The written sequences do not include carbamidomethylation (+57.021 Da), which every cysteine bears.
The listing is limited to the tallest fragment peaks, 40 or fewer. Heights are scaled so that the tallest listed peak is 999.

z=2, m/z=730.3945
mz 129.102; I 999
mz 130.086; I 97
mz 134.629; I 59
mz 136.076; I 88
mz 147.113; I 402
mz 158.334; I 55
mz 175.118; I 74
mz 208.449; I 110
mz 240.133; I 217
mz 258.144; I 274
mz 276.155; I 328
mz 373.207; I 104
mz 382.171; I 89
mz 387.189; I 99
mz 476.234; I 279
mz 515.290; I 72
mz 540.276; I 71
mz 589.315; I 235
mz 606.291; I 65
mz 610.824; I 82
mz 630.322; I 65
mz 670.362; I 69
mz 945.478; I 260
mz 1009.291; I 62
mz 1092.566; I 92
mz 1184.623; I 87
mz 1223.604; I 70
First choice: (pyro)-QKKFDQLLAEEK - 0.99
Calculated mass: 1458.7718 Da
Backbone bonds with an ion: 8 of 11
Measured neutral mass: 1458.774 Da
Residues the ladder does not order: Q1-K2, Q6-L7, A9-E10
Peak identities: 147.11 y(1), 276.16 y(2), 476.23 y(4), 589.32 y(5), 945.48 y(8), 1092.57 y(9), 610.82 y(10)(2+), 240.13 b(2), 515.29 b(4), 630.32 b(5), 1184.62 b(10), 129.10 y(1)-H2O, 130.09 y(1)-NH3, 258.14 y(2)-H2O, 387.19 y(3)-H2O

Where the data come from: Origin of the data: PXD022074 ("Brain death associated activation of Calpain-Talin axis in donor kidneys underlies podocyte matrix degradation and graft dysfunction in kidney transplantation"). Source organism: Homo sapiens. The sample: run type: fraction series; material: kidney cortex biopsy, pooled; fraction: gel slice 05. Digest: trypsin. Source instrument: Q Exactive HF.